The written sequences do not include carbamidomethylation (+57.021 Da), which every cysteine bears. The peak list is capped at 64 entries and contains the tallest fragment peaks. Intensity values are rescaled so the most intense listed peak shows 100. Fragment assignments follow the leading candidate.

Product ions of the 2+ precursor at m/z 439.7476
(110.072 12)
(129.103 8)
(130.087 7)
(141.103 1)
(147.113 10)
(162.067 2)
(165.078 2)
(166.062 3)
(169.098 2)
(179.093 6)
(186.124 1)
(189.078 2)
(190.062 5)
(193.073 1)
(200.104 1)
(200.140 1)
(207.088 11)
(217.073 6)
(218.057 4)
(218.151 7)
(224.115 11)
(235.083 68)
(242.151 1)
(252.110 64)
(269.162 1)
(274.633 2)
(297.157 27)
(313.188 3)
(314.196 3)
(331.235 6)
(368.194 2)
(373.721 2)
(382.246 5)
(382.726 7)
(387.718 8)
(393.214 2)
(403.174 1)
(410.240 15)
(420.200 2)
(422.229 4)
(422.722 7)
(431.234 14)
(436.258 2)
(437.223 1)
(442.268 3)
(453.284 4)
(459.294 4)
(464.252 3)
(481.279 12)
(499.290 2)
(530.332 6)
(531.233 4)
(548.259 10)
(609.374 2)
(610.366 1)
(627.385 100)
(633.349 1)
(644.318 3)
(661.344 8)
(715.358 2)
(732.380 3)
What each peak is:
* 110.072 = immonium H
* 129.103 = y1-H2O
* 130.087 = y1-NH3
* 141.103 = internal PA-CO
* 147.113 = y1
* 169.098 = internal PA
* 200.104 = internal AQ
* 200.140 = y2-H2O
* 218.151 = y2
* 224.115 = a2
* 235.083 = b2-NH3
* 242.151 = internal QL
* 252.110 = b2
* 274.633 = b5++
* 297.157 = internal PAQ
* 313.188 = internal AQL
* 314.196 = y6++
* 331.235 = y3
* 382.726 = y7++
* 403.174 = b4-NH3
* 410.240 = internal PAQL
* 420.200 = b4
* 431.234 = precursor-NH3++
* 442.268 = y4-NH3
* 459.294 = y4
* 481.279 = internal PAQLA
* 530.332 = y5
* 531.233 = b5-NH3
* 548.259 = b5
* 627.385 = y6
* 633.349 = a6
* 644.318 = b6-NH3
* 661.344 = b6
* 715.358 = b7-NH3
* 732.380 = b7
Plausible peptides:
1. NHPAQLAK, near certain
Elemental formula: C38H63N13O11 | Mass error: +4.1 ppm | Share of listed intensity explained: 83% | Cleavages seen: 7 of 7 | Organism: Homo sapiens | Precursor neutral mass: 877.481 Da | Order taken from the database: none

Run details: Organism of origin: Homo sapiens. Ions fragmented via HCD.